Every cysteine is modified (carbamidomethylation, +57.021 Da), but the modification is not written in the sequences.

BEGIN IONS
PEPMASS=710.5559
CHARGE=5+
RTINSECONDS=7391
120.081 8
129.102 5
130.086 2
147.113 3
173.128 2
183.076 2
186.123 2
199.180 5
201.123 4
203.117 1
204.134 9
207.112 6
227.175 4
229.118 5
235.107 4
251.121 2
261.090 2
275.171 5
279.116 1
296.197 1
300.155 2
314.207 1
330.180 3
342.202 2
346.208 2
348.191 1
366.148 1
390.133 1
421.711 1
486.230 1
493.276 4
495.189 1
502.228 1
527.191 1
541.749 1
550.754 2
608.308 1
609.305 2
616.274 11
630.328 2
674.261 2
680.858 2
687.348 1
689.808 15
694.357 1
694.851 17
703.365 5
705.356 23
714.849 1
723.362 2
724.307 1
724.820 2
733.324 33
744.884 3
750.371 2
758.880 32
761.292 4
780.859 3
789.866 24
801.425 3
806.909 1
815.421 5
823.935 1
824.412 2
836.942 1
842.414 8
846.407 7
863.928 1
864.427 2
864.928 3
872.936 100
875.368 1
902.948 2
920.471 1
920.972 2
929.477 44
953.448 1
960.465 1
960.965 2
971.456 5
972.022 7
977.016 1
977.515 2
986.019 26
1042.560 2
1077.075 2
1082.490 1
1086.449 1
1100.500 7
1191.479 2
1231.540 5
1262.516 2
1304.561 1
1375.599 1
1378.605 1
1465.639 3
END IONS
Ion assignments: 872.936: b15^2; 929.477: b16^2; 733.324: y13^2; 758.880: b13^2; 986.019: b17^2; 789.866: y14^2; 705.356: y7; 694.851: b12^2; 689.808: y12^2; 616.274: y11^2; 204.134: y2; 842.414: y8; 120.081: Imm-F; 846.407: y15^2; 1100.500: y10; 207.112: internal SF-CO; 971.456: y9; 199.180: internal LL-CO; 275.171: y3; 1231.540: y11; 229.118: internal LD; 129.102: y1-H2O; 815.421: b14^2; 493.276: y5; 235.107: internal SF; 201.123: internal LS; 227.175: internal LL; 147.113: y1; 330.180: internal LSF-H2O; 864.928: b15-NH3^2 isotope; 780.859: y14-H2O^2; 1465.639: y13; 346.208: y4; 864.427: b15-NH3^2; 977.515: b17-H2O^2 isotope; 550.754: y10^2; 130.086: y1-NH3; 300.155: b3; 186.123: y2-H2O; 960.965: y17^2 isotope; 342.202: internal LDL; 902.948: y16^2; 824.412: y8-H2O; 261.090: internal ME; 1077.075: b19-H2O^2; 630.328: b11^2; 251.121: internal FM-CO; 173.128: internal LS-CO; 920.972: b16-NH3^2; 750.371: b13-NH3^2; 1042.560: b18^2; 183.076: b2-H2O; 1378.605: y12; 421.711: y8^2; 366.148: internal SFM; 541.749: y10-H2O^2; 1082.490: y10-H2O; 953.448: y9-H2O; 960.465: y17^2; 806.909: b14-NH3^2; 977.016: b17-H2O^2; 863.928: b15-H2O^2; 296.197: internal VIT-H2O; 495.189: internal SFME; 527.191: internal MEEH; 608.308: y6; 486.230: y9^2; 920.471: b16-H2O^2; 502.228: internal PDFAA; 687.348: y7-H2O; 279.116: internal FM; 348.191: internal LSF; 314.207: internal VIT; 390.133: internal MEE
ID: (ac)-SAVITRCRVSSEQLDLLLSFMEEHPDFAAGK
Posterior probability: 0.99
Elemental formula: C154H246N42O50S2
Calculated monoisotopic mass: 3547.7439 Da
Precursor mass error: -0.2 ppm
Share of listed intensity explained: 91%
Bond coverage: 21 of 30
Source protein: Regulatory protein zeste (LOC113498421, A0A7E5W0Y7)
Location: 2-32
Protein's organism: Trichoplusia ni
Neutral mass: 3547.743 Da
Stretches of unproven order: S1-V3, I4-S11

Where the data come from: Organism(s): Trichoplusia ni. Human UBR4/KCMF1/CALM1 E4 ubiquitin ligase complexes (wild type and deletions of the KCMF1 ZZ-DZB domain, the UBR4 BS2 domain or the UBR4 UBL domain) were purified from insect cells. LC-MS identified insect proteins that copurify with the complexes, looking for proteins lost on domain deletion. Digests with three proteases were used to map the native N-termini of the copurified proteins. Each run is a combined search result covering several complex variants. The sample: strain: High Five cells; material: purified recombinant human UBR4/KCMF1/CALM1 complex with copurified insect proteins; extract: HisTrap affinity and size-exclusion purification. The peptides come from proteins digested with trypsin. Instrument: Orbitrap Exploris 480, HCD.